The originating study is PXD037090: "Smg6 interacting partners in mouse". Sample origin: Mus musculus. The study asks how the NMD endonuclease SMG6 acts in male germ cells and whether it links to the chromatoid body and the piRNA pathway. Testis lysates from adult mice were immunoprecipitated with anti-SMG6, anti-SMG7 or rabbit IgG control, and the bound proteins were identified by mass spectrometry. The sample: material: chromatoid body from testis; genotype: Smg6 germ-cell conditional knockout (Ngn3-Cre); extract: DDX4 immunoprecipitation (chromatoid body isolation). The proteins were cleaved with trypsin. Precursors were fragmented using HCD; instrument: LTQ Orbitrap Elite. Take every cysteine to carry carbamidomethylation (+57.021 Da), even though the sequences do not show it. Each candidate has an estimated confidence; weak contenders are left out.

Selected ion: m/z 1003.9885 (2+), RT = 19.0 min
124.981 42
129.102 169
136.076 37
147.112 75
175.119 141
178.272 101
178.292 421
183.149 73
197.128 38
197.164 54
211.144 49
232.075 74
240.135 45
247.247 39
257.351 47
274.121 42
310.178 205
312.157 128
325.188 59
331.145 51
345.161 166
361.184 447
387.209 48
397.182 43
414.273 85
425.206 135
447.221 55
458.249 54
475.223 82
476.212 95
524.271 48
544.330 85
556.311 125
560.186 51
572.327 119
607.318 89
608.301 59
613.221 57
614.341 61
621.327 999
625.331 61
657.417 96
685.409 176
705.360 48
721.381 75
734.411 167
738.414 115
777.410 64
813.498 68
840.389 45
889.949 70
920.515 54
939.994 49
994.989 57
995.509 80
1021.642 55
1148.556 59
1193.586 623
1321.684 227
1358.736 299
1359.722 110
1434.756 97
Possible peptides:
1. SSGSDGSAPINNSVIPVDYK, 90%
Chemical formula: C85H135N23O33
From protein: Dual specificity calcium/calmodulin-dependent 3',5'-cyclic nucleotide phosphodiesterase 1C (Pde1c, Q64338)
Location: 485-504
Stretches of unproven order: S1-A8, P9-N12, S13-V14
Peaks accounted for:
m/z 621.327: y5
m/z 1358.736: y12
m/z 310.178: y2
m/z 129.102: y1-H2O
m/z 734.411: y6
m/z 425.206: y3
m/z 312.157: int. PVD
m/z 475.223: int. PVDY
m/z 147.112: y1
m/z 625.331: int. PINNSV
m/z 325.188: int. PIN
m/z 994.989: p-H2O++
m/z 920.515: y8
m/z 524.271: y4
m/z 136.076: imm. Y